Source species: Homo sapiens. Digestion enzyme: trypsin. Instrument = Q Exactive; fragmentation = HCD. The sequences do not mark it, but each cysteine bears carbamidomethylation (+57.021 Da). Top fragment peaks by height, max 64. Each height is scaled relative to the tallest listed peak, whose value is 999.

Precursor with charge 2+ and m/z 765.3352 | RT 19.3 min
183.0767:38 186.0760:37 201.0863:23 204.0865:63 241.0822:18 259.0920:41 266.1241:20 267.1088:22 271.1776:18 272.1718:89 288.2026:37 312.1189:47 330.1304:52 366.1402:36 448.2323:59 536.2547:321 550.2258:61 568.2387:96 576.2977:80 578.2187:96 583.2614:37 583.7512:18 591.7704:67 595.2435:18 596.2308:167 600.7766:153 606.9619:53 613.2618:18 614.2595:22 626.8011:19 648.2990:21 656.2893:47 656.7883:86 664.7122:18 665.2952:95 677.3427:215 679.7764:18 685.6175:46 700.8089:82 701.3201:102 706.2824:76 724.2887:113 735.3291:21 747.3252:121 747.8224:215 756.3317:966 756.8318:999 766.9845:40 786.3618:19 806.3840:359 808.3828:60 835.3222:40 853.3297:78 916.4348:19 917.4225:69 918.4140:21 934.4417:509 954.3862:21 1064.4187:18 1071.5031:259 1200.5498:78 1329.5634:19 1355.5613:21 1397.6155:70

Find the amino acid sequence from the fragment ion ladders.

The precursor's neutral mass is 1528.656 Da, given m/z 765.3352 and charge 2+.

y ladder (C-terminus first), start = water + proton (19.018):
y2 288.2026: +269.1848 = a gap that fits L/I + R (order open)
y3 448.2323: +160.0297 = C(+57.02)
y4 576.2977: +128.0654 = Q
y5 677.3427: +101.0450 = T
y6 806.3840: +129.0413 = E
y7 934.4417: +128.0577 = Q
y8 1071.5031: +137.0614 = H
y9 1200.5498: +129.0467 = E
End of the y ladder to MH+: 329.11 = a gap, left open

b fragments, read from the N-terminus, starting with one proton (1.007):
b2 201.0863: +200.0790 = a gap that fits A + E (order open)
b3 330.1304: +129.0441 = E
b5 596.2308: +266.1004 = a gap that fits E + H (order open)
b6 724.2887: +128.0579 = Q
b7 853.3297: +129.0410 = E
b8 954.3862: +101.0565 = T
b? 1355.5613: +401.1751 = a gap, left open
Taking water and the last b ion from MH+ leaves 156.09 = R

Joining the ladders at b 1355.5613 and y 288.2026: 113.09 = L/I

From these steps alone: [200.0790 Da]EEHQETQCLR. Mass does not tell L from I, so L stands for either.

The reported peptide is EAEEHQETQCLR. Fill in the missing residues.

200.0790 = EA (calculated 200.080)
Calculated mass 1528.658 Da; observed 1528.656 Da.

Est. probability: 0.99
Peak assignments: 183.08 = b2-H2O, 201.09 = b2, 241.08 = int. EE-H2O, 259.09 = int. EE, 266.12 = int. HQ, 267.11 = int. EH, 271.18 = y2-NH3, 288.20 = y2, 312.12 = b3-H2O, 330.13 = b3, 448.23 = y3, 536.25 = y8++, 568.24 = a5, 576.30 = y4, 578.22 = b5-H2O, 591.77 = y9-H2O++, 596.23 = b5, 600.78 = y9++, 656.29 = y10-H2O++, 656.79 = y10-NH3++, 665.30 = y10++, 677.34 = y5, 700.81 = y11++, 706.28 = b6-H2O, 724.29 = b6, 756.33 = precursor-H2O++, 756.83 = precursor-NH3++, 806.38 = y6, 835.32 = b7-H2O, 853.33 = b7, 916.43 = y7-H2O, 917.42 = y7-NH3, 934.44 = y7, 954.39 = b8, 1064.42 = b9-H2O, 1071.50 = y8, 1200.55 = y9, 1329.56 = y10, 1355.56 = b11